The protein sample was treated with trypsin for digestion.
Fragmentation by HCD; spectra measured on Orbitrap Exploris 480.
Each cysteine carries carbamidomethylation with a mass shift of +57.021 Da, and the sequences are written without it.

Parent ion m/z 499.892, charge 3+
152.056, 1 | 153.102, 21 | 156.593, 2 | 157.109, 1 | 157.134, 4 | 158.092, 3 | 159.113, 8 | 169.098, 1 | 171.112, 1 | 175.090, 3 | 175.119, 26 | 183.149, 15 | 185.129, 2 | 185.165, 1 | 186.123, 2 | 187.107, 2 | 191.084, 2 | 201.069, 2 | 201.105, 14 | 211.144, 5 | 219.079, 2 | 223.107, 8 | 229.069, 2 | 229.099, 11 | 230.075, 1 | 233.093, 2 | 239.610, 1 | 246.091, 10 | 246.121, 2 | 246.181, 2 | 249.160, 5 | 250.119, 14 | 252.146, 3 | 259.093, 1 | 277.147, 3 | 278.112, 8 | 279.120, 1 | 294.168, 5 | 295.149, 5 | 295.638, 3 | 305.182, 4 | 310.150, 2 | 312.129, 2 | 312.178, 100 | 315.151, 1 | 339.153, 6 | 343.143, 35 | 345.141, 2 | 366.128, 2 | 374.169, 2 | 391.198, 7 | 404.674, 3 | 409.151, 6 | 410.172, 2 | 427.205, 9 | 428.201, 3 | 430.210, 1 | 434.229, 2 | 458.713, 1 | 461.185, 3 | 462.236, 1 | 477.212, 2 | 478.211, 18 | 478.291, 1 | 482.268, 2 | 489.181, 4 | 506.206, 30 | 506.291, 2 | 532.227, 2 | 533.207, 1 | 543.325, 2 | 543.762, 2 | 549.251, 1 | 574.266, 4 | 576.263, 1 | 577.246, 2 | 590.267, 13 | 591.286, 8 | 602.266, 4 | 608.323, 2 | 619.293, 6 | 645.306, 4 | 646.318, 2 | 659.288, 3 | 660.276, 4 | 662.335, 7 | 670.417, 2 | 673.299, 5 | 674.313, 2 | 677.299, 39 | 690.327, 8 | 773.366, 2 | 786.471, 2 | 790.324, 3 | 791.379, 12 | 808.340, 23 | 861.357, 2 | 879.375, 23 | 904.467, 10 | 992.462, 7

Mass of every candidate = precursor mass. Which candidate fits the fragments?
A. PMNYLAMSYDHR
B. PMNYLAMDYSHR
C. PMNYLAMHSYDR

A, i.e. PMNYLAMSYDHR. Series b and y, matched ions: 17 for A, 14 for B and 12 for C.

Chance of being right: 0.99
Labelled peaks: y2^2 (156.593), y1-H2O (157.109), int LA-CO (157.134), y1-NH3 (158.092), y1 (175.119), int LA (185.129), int MS-CO (191.084), int MS-H2O (201.069), a2 (201.105), int MS (219.079), b2 (229.099), int MN (246.091), int NY-CO (250.119), int NY (278.112), y2-H2O (294.168), y2-NH3 (295.149), y4^2 (295.638), y2 (312.178), a3 (315.151), y5^2 (339.153), b3 (343.143), int SYD (366.128), int NYL (391.198), y6^2 (404.674), int MNY (409.151), y3 (427.205), int NYLA (462.236), a4 (478.211), b4-NH3 (489.181), b4 (506.206), y4 (590.267), b5-NH3 (602.266), b5 (619.293), y5-H2O (659.288), y5-NH3 (660.276), a6 (662.335), b6-NH3 (673.299), y5 (677.299), b6 (690.327), y6-H2O (790.324), y6 (808.340), y7 (879.375), y8 (992.462)